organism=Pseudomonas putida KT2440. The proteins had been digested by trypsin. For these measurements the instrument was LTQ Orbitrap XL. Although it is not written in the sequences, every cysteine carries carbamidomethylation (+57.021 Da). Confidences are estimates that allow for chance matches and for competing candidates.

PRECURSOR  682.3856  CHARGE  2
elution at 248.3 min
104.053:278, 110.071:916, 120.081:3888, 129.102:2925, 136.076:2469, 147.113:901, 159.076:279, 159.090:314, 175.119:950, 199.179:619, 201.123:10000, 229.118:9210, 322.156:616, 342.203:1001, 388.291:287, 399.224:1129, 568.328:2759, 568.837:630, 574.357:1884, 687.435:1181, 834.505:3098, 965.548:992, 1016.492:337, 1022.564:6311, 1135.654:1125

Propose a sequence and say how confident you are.
DLLGMFIGELKK
ID confidence: 0.99

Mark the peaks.
- 201.123: a2
- 229.118: b2
- 1022.564: y9
- 120.081: imm. F
- 834.505: y7
- 129.102: y1-H2O
- 568.328: y10++
- 574.357: y5
- 687.435: y6
- 399.224: b4
- 1135.654: y10
- 342.203: b3
- 965.548: y8
- 147.113: y1
- 388.291: y3
- 104.053: imm. M

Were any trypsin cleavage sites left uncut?
Cleavage did not occur after K11; the total is 1.

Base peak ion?
The signal at m/z 201.123 is annotated a2: the first 2 residues (DL), charge 1+, minus CO.

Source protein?
DnaK protein (PP_4849, Q88DH6), residues 100 to 111.

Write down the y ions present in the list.
y1, y3, y5, y6, y7, y8, y9 and y10.